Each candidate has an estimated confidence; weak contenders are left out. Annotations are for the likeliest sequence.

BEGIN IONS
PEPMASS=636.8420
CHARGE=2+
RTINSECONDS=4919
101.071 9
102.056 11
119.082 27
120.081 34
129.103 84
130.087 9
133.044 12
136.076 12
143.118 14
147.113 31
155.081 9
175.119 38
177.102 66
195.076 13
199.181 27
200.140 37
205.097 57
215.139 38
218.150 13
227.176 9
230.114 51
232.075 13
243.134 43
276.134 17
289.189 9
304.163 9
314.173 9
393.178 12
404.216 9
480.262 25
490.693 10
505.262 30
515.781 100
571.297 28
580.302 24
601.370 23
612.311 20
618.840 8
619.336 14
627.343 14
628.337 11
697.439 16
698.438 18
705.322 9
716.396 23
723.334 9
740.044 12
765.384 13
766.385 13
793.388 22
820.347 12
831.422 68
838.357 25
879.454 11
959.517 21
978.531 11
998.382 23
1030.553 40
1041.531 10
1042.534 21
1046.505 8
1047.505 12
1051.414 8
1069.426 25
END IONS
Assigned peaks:
Imm-E: 102.056
y1: 175.119
a2: 215.139
b2: 243.134
y2: 304.163
b3: 314.173
y8(2+): 480.262
y9(2+): 515.781
y10-H2O(2+): 571.297
y10(2+): 580.302
y5: 601.370
prec-NH3(2+): 628.337
y6: 716.396
y7: 831.422
y8: 959.517
y9: 1030.553
Putative peptide: LEAKDDALIER (0.99)
PTMs: none
Chemical formula: C54H93N15O20
Precursor neutral mass: 1271.669 Da
Peptide ends: one end was not made by the enzyme
Order taken from the database: A7-I9

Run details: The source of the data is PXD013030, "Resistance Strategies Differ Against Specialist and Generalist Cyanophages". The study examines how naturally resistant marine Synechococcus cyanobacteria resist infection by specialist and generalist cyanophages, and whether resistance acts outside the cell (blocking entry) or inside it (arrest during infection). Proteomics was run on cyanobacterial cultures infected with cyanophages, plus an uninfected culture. Sample details: organism: Synechococcus; treatment: cyanophage infection. Proteins were subjected to digestion with trypsin. Instrument: Q Exactive (fragmentation by HCD).